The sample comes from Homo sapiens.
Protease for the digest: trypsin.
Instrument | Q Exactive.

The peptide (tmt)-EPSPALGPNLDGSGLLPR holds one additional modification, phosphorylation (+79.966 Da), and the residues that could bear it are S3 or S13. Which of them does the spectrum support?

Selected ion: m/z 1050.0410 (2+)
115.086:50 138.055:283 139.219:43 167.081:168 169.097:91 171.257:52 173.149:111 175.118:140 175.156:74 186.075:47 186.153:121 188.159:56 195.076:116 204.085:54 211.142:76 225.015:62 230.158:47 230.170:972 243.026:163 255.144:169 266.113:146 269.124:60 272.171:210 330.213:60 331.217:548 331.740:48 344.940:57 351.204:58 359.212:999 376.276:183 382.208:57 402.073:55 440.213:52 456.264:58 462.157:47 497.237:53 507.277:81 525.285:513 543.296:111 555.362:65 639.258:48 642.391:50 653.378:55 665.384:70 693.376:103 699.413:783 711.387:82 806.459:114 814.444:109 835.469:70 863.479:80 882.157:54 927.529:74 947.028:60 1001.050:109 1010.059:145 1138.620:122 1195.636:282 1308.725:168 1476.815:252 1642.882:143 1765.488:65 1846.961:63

On the basis of y7 at 699.413, y12 at 1195.636 and y15 at 1476.815, the site that fits is S3, not S13. The site is S3: (tmt)-EPS(ph)PALGPNLDGSGLLPR.

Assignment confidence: 99%
Fragment matches: y1 175.118 | y2 272.171 | y5 555.362 | y6 642.391 | y7 699.413 | y8 814.444 | y9 927.529 | y11 1138.620 | y12 1195.636 | y13 1308.725 | y15 1476.815 | b1 359.212 | b2 456.264 | y2-NH3 255.144 | y17-H3PO4 1642.882 | b3-H3PO4 525.285 | b5-H3PO4 693.376 | b6-H3PO4 806.459 | b7-H3PO4 863.479 | a1 331.217 | precursor-H3PO4^2 1001.050 | internal PA 169.097 | internal LP 211.142 | internal GPN 269.124 | internal LGPN 382.208 | internal PNLD 440.213 | internal PNLDG 497.237 | intact tag 230.170